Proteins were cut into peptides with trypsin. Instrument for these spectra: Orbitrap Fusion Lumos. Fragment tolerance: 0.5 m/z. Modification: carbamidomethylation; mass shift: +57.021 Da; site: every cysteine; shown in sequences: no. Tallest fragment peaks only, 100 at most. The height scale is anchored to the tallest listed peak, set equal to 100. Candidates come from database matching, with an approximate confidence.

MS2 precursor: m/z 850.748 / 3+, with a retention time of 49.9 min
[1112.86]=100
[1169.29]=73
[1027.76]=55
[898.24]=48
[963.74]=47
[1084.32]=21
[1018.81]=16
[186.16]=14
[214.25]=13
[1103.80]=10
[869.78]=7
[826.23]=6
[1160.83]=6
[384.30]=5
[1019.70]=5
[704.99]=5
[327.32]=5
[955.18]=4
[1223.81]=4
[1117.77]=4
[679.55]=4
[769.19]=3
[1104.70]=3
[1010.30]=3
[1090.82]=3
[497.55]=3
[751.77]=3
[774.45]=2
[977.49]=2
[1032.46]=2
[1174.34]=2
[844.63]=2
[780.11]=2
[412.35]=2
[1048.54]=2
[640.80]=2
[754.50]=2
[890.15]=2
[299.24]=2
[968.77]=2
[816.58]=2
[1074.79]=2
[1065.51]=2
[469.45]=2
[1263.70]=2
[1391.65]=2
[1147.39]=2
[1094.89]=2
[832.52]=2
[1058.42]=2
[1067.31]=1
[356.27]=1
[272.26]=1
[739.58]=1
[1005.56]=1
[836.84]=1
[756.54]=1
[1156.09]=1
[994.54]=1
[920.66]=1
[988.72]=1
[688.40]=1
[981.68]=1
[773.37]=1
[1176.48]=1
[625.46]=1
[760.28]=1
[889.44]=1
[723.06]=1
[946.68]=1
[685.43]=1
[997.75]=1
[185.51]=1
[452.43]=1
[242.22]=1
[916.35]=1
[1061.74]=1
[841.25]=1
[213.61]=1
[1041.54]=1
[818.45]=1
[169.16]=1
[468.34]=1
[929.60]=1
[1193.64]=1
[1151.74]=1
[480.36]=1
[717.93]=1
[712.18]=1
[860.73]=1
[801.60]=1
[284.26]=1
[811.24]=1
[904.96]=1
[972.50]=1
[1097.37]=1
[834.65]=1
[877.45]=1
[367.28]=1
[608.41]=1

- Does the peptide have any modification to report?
  Nope.

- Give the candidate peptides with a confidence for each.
  NVIGLQMGSNQGASQAGMTGYGRPR
Confidence: very strong, 99%

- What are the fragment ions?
  186.16 = a2+ | 214.25 = b2+ | 327.32 = b3+ | 384.30 = b4+ | 497.55 = b5+ | 704.99 = y14++ | 769.19 = y15++ | 780.11 = y23+++ | 826.23 = y16++ | 869.78 = y17++ | 898.24 = y18++ | 963.74 = y19++ | 977.49 = y9-NH3+ | 1018.81 = y20-H2O++ | 1027.76 = y20++ | 1084.32 = y21++ | 1103.80 = y22-H2O++ | 1112.86 = y22++ | 1169.29 = y23++

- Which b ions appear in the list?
  b2, b3, b4 and b5.

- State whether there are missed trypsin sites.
  No missed sites.